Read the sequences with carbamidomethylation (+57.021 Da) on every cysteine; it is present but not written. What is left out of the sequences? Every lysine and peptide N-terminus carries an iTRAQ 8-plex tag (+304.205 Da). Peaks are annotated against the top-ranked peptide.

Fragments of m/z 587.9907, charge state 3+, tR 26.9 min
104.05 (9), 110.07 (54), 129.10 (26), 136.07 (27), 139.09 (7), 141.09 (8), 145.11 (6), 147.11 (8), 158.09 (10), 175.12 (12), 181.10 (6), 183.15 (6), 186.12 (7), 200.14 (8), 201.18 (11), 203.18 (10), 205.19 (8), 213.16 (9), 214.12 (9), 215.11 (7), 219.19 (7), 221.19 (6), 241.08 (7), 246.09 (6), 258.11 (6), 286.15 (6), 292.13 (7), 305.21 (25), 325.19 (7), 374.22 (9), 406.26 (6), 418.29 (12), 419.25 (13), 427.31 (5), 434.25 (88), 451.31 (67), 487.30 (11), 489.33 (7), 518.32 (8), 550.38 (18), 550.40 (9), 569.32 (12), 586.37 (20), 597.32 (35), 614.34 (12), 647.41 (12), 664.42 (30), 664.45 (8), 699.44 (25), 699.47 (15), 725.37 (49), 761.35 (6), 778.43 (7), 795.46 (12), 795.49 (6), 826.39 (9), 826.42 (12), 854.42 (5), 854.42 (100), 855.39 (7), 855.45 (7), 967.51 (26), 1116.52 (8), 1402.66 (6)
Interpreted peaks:
mz,ion
104.05,M immonium
136.07,Y immonium
186.12,NV-CO internal
214.12,NV internal
246.09,MN internal
258.11,QE internal
292.13,YQ internal
305.21,whole tag
406.26,a1
434.25,b1
451.31,y1
550.38,y2
569.32,a2
597.32,b2
647.41,y3-NH3
664.42,y3
725.37,b3
778.43,y4-NH3
795.46,y4
826.42,a4
854.42,b4
967.51,b5
Peptide matches: {"EYQELMNVK": 0.99}
Modified residues: only the fixed ones; Formula: C64[13C]14H128N18[15N]2O23S; Theoretical neutral mass: 1760.9592 Da; Explained intensity: 56%; Bond coverage: 8 of 8; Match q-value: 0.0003; Residues whose order the peaks leave open: none

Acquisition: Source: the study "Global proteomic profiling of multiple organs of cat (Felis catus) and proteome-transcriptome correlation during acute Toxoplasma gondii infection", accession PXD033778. Species sampled: Felis catus. The sample: time: 7 days post-infection. Proteins were subjected to digestion with trypsin. Instrument for these spectra: TripleTOF 5600.